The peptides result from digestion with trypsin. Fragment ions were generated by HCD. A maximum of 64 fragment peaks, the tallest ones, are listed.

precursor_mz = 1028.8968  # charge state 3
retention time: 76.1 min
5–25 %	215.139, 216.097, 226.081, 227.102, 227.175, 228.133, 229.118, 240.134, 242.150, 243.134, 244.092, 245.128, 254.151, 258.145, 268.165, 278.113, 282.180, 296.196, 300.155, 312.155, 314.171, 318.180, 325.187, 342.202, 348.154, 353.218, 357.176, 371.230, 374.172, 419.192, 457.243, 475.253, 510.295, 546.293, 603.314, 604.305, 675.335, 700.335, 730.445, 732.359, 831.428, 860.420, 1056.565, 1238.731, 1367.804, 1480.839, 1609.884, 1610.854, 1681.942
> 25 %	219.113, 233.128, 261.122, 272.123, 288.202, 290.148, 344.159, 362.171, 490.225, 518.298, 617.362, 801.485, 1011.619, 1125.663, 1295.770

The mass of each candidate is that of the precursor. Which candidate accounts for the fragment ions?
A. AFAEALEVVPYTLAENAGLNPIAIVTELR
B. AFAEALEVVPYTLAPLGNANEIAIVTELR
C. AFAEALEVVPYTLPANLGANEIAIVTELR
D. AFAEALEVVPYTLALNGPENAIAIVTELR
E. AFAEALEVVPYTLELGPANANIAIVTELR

Selected: A, AFAEALEVVPYTLAENAGLNPIAIVTELR. Totals of matched b and y ions: 18 for A, 13 for B, 12 for C, 13 for D and 12 for E.

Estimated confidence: 99%
Fragment ions:
y2 +LR 288.202
y4 +TE 518.298
y5 +V 617.362
y6 +I 730.445
y7 +A 801.485
y9 +PI 1011.619
y10 +N 1125.663
y11 +L 1238.731
y12 +G 1295.770
y14 +NA 1480.839
y15 +E 1609.884
b2 +AF 219.113
b3 +A 290.148
b4 +E 419.192
b5 +A 490.225
b6 +L 603.314
b7 +E 732.359
b8 +V 831.428
internal TL 215.139
internal EN-CO 216.097
internal EN-H2O 226.081
internal LN 228.133
internal EV 229.118
internal PY-CO 233.128
internal AGL 242.150
internal LE 243.134
internal EN 244.092
internal PY 261.122
internal AEA 272.123
internal PIA 282.180
internal VVP 296.196
internal EAL 314.171
internal LNP 325.187
internal LEV 342.202
internal PYT-H2O 344.159
internal FAE 348.154
internal PYT 362.171
internal PYTL 475.253
internal PYTLA 546.293
internal PYTLAE 675.335